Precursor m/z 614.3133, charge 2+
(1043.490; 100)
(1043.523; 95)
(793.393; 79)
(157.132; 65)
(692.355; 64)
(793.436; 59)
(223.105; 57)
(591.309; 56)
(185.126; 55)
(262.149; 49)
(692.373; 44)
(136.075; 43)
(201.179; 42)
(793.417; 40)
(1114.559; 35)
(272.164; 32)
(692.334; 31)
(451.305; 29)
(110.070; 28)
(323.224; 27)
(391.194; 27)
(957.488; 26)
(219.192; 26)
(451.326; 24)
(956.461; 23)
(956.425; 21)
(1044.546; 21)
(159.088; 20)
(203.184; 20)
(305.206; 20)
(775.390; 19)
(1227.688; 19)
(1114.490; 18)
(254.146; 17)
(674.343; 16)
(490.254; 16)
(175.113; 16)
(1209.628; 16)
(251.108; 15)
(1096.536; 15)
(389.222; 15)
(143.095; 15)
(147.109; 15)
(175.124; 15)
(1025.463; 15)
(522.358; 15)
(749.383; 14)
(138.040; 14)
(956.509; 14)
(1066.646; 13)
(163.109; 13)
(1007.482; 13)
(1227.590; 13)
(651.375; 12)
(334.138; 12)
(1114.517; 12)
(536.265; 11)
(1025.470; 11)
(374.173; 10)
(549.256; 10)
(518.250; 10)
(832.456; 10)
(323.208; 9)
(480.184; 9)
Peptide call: LASYTTTVESR (99%)
Calculated mass: 1226.6143 Da
Backbone bonds with an ion: 9 of 10
Measured neutral mass: 1226.612 Da
Fragment annotation: 136.075 -> Imm-Y; 157.132 -> a2; 185.126 -> b2; 254.146 -> b3-H2O; 262.149 -> y2; 272.164 -> b3; 374.173 -> y3-NH3; 391.194 -> y3; 490.254 -> y4; 518.250 -> b5-H2O; 536.265 -> b5; 549.256 -> y10-NH3^2+; 591.309 -> y5; 674.343 -> y6-H2O; 692.355 -> y6; 775.390 -> y7-H2O; 793.393 -> y7; 956.461 -> y8; 1025.470 -> y9-H2O; 1043.490 -> y9; 1096.536 -> y10-H2O; 1114.517 -> y10

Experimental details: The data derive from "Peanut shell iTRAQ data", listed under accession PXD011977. Sample from Arachis hypogaea. Conditions of this sample: run type: fraction series; material: shell; extract: high-pH reversed-phase peptide fraction; itraq channels: mixed treatment conditions. Peptides were produced with trypsin as the protease. The mass spectrometer was TripleTOF 5600.